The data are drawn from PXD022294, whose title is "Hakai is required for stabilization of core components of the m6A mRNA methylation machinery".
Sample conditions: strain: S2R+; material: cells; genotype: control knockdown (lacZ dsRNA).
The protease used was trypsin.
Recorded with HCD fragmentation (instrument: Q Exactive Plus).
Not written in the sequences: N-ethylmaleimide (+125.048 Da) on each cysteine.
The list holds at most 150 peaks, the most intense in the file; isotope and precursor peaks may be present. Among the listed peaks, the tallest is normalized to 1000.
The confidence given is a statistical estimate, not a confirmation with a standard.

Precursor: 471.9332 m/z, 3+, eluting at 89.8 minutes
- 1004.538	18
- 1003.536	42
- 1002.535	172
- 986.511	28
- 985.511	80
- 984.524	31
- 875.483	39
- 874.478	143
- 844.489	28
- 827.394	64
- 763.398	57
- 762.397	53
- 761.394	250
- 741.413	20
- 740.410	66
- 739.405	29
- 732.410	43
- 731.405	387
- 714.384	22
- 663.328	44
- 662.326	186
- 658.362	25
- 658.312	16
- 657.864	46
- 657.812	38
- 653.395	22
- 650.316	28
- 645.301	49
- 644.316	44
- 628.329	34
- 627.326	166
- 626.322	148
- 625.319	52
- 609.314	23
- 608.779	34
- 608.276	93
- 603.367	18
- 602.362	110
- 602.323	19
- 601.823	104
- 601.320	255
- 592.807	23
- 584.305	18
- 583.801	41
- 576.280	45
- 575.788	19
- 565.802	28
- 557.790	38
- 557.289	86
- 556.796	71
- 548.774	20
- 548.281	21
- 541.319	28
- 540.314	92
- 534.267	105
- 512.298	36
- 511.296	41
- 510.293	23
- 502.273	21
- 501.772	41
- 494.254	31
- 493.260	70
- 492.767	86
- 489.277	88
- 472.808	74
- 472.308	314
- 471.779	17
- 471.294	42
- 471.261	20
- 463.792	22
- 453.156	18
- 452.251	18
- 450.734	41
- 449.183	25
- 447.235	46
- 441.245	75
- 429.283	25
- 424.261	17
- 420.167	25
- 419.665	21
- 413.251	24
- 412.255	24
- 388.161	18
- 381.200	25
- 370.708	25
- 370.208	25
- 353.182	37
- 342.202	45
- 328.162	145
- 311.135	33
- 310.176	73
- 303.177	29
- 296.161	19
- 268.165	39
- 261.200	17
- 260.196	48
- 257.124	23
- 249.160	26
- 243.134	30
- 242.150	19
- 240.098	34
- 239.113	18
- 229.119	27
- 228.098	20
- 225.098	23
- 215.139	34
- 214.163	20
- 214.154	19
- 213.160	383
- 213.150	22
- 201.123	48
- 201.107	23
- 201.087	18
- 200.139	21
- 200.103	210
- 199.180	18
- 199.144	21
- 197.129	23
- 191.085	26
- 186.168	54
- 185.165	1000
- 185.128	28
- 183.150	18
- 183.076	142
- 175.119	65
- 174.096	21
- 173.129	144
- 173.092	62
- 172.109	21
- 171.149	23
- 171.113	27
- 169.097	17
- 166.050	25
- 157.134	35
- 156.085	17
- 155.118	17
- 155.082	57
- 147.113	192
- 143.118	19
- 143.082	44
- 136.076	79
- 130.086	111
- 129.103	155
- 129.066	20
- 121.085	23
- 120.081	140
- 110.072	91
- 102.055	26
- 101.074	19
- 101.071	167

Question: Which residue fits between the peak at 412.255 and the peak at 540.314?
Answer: A gap of 128.059 fits glutamine (Q), residue mass 128.059.

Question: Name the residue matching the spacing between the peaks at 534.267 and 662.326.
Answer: The spacing of 128.059 matches glutamine (Q), whose residue mass is 128.059.

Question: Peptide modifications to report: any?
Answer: No modifications to list.

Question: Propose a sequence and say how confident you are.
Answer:
1) VIAQQLVQSHYK: 0.99

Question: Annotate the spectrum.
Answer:
m/z 147.113: y1
m/z 310.176: y2
m/z 447.235: y3
m/z 534.267: y4
m/z 662.326: y5
m/z 761.394: y6
m/z 381.200: y6^2+
m/z 874.478: y7
m/z 1002.535: y8
m/z 501.772: y8^2+
m/z 565.802: y9^2+
m/z 601.320: y10^2+
m/z 657.864: y11^2+
m/z 213.160: b2
m/z 412.255: b4
m/z 540.314: b5
m/z 653.395: b6
m/z 129.103: y1-18
m/z 130.086: y1-17
m/z 644.316: y5-18
m/z 645.301: y5-17
m/z 984.524: y8-18
m/z 985.511: y8-17
m/z 492.767: y8-18^2+
m/z 493.260: y8-17^2+
m/z 556.796: y9-18^2+
m/z 557.289: y9-17^2+
m/z 592.807: y10-17^2+
m/z 185.165: a2
m/z 157.134: int. IA-28
m/z 172.109: int. AQ-28
m/z 185.128: int. IA
m/z 200.103: int. AQ
m/z 214.154: int. QL-28
m/z 225.098: int. SH
m/z 242.150: int. QL
m/z 257.124: int. QQ
m/z 328.162: int. AQQ
m/z 370.208: int. QQL
m/z 388.161: int. SHY
m/z 441.245: int. IAQQ
m/z 101.071: Imm-Q
m/z 110.072: Imm-H
m/z 136.076: Imm-Y
m/z 186.168: a2 13C
m/z 201.107: int. AQ 13C
m/z 214.163: b2 13C
m/z 502.273: y8^2+ 13C
m/z 541.319: b5 13C
m/z 557.790: y9-17^2+ 13C
m/z 601.823: y10^2+ 13C
m/z 602.323: y10^2+ 13C2
m/z 658.362: y11^2+ 13C
m/z 663.328: y5 13C
m/z 762.397: y6 13C
m/z 875.483: y7 13C
m/z 986.511: y8-17 13C
m/z 1003.536: y8 13C
m/z 1004.538: y8 13C2

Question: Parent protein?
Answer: LD21067p (PAPLA1, Q9VLS7), residues 1574 to 1585.